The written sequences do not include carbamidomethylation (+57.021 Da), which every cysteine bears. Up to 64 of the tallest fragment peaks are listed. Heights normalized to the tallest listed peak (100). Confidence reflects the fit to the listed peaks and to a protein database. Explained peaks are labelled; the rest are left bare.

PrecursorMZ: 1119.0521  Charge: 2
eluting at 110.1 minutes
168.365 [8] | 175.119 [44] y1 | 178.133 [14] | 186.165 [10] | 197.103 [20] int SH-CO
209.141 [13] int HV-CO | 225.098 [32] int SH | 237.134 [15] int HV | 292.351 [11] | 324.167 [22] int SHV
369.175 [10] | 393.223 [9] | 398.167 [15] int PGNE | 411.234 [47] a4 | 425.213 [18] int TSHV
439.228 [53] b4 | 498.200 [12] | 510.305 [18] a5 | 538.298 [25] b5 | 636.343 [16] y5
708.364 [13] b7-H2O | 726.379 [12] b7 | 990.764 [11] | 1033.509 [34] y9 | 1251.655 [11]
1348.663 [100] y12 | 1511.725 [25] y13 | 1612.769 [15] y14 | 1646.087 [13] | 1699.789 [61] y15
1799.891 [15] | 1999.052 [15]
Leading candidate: LTSHVSTYPAFPGNEANYLR, strong, 90%
Chemical formula: C101H149N27O31
Mass error: -0.7 ppm
Bond coverage: 8 of 19
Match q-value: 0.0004
Taxon: Chlamydomonas reinhardtii

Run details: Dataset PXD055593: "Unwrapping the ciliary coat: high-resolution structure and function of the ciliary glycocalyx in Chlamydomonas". This one is from Chlamydomonas reinhardtii. The study characterises the ciliary glycocalyx of Chlamydomonas reinhardtii, whose main component is the mucin-like glycoprotein FMG1B, using cryo-EM, cryo-ET and proteomics, and compares wild type with fmg1b and fmg1a-fmg1b mutants. The runs deposited here are in-source CID LC-MS/MS analyses of isolated cilia from the wild-type strain, used to identify N-glycosites of FMG1B. Experimental condition: strain: M32; genotype: wild type; material: isolated cilia. Proteins were proteolysed with trypsin. Recorded with HCD fragmentation (instrument: Q Exactive HF).